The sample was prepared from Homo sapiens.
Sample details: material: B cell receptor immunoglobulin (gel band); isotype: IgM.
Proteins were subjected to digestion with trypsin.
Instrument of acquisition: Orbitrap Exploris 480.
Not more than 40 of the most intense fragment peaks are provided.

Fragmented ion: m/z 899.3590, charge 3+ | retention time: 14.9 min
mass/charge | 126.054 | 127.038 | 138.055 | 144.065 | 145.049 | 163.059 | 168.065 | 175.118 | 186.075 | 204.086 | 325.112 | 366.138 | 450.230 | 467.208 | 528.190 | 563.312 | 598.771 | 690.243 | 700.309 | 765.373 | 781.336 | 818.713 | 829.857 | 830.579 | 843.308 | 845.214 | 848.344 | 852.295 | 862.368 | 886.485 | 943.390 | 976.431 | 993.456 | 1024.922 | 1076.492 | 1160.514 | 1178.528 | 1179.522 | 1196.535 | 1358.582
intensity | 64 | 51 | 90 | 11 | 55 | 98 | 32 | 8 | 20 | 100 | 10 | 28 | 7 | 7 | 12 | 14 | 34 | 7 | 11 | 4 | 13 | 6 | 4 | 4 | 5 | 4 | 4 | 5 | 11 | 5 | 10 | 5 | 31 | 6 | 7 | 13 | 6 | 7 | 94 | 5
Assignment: NNSDISSTR with an N-glycan of about 1703 Da, composition not settled [highly likely, 90%]
Peak annotations: y1 175.118, y4 450.230, y5 563.312, y7 765.373, HexNAc fragment oxonium 138.055, HexNAc fragment oxonium 144.065, HexNAc-2H2O oxonium 168.065, HexNAc-H2O oxonium 186.075, HexNAc oxonium 204.086, HexHexNAc oxonium 366.138, Y2^3 467.208, Hex2HexNAc oxonium 528.190, Y1^2 598.771, Y2^2 700.309, Y3^2 781.336, Y4^2 862.368, Y5^2 943.390, Y0 993.456, Y1 1196.535